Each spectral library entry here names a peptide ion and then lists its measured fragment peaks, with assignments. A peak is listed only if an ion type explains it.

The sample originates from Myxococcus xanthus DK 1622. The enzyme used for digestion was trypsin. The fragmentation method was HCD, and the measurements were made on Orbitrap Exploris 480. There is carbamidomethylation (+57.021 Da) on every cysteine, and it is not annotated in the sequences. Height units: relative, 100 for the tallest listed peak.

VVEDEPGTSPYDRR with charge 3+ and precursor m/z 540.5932
331.22	14	y2
476.24	4	y8^2
515.76	2	y9-H2O^2
516.25	3	y9-NH3^2
524.76	46	y9^2
580.28	11	y10-H2O^2
589.28	28	y10^2
646.80	24	y11^2
702.31	20	y12-H2O^2
711.32	100	y12^2
760.85	26	y13^2
Confidence in the match: firm, 99%